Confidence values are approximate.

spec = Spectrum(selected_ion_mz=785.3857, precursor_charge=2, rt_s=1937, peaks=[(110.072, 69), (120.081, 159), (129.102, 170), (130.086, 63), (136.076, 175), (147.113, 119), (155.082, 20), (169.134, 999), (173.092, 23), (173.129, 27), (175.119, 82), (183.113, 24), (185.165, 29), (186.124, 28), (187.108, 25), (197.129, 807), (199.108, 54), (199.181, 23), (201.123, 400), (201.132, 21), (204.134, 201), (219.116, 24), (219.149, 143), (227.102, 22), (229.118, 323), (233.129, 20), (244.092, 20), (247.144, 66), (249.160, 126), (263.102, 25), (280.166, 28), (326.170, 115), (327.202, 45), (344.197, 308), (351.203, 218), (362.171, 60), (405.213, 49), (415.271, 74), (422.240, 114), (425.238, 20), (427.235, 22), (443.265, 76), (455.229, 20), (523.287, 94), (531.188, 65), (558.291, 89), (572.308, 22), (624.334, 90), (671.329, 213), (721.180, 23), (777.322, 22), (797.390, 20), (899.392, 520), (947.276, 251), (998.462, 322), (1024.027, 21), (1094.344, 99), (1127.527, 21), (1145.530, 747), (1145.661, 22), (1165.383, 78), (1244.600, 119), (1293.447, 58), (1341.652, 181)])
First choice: VEPVFVDC(cam)TTAFGK
Conf.: confident
PTMs: carbamidomethylation on C8
Chemical formula: C71H108N16O22S
Explained intensity: 82%
Cleavages seen: 11 of 13
Protein: Chemotaxis phosphatase CheX-like domain-containing protein (Cthe_2406, A3DI29)
Taxon: Acetivibrio thermocellus
Observed mass: 1568.757 Da
Peak annotations: 169.13 internal PV-28 | 197.13 internal PV | 1145.53 y10 | 899.39 y8 | 201.12 a2 | 229.12 b2 | 998.46 y9 | 344.20 internal PVF | 351.20 y3 | 671.33 y12(2+) | 204.13 y2 | 1341.65 y12 | 129.10 y1-18 | 120.08 Imm-F | 219.15 internal VF-28 | 147.11 y1 | 1244.60 y11 | 326.17 b3 | 422.24 y4 | 523.29 y5 | 624.33 y6 | 558.29 internal PVFVD | 443.27 internal PVFV | 247.14 internal VF | 130.09 y1-17 | 362.17 internal FVD | 199.11 internal EP-28 | 405.21 y4-17 | 186.12 y2-18 | 187.11 y2-17 | 173.09 internal TA | 227.10 internal EP | 572.31 b5 | 1127.53 y10-18 | 155.08 internal TA-18 | 425.24 b4

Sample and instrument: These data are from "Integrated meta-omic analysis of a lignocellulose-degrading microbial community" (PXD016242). The sample: organism: SEM1b microbial consortium (Ruminiclostridium thermocellum, Coprothermobacter proteolyticus, Methanothermobacter thermautotrophicus and others); material: cells from culture; medium: spruce cellulose medium; time: 13 h. Protein cleavage by trypsin. Instrument: Q Exactive; fragmentation: HCD.